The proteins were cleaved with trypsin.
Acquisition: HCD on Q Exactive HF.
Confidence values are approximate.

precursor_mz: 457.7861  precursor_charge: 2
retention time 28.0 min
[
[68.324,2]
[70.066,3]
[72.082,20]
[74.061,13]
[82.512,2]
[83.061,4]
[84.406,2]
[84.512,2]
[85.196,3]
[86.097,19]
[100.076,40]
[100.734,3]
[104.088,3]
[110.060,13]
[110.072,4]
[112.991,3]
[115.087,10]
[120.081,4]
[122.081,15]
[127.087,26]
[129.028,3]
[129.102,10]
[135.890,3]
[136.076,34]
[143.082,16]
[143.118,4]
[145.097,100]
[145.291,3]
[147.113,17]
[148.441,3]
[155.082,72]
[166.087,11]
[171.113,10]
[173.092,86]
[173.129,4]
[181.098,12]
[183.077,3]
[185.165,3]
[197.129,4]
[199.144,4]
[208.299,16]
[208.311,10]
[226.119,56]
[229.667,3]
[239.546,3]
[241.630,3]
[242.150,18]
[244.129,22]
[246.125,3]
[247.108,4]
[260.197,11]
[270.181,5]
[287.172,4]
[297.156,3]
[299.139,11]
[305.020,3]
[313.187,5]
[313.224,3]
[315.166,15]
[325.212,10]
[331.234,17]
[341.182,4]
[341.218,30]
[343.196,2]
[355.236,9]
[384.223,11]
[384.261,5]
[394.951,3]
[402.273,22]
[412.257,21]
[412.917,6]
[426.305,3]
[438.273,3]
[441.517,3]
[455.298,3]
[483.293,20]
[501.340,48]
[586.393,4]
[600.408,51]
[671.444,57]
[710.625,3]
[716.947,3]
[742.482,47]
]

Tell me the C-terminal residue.
K (lysine).

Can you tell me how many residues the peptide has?
A total of 10 residues.

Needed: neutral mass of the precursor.
It is 913.558 Da, since (m/z − 1.00728) × 2 gives that value.

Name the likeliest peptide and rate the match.
  ATAAVVAAIK (secure, 99%)

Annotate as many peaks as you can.
145.10 is a2; 173.09 is b2; 155.08 is b2-H2O; 671.44 is y7; 226.12 is b3-H2O; 600.41 is y6; 501.34 is y5; 742.48 is y8; 341.22 is internal AAVV; 402.27 is y4; 244.13 is b3; 72.08 is immonium V; 86.10 is immonium L/I; 242.15 is internal AAV; 147.11 is y1; 331.23 is y3; 143.08 is internal AA; 315.17 is b4; 74.06 is immonium T; 260.20 is y2; 115.09 is internal AA-CO; 129.10 is y1-H2O; 171.11 is internal AV; 355.24 is internal VAAI; 384.26 is y4-H2O; 270.18 is internal AVV; 143.12 is internal AV-CO; 287.17 is a4; 199.14 is internal VV; 313.22 is y3-H2O; 297.16 is b4-H2O; 343.20 is internal TAAV

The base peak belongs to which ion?
Assignment for m/z 145.097: a2, i.e. the first 2 residues (AT), charge 1+, minus CO.

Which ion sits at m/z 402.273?
The identity of the m/z 402.273 peak is y4: the last 4 residues (AAIK), charge 1+.

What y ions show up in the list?
y1, y2, y3, y4, y5, y6, y7 and y8.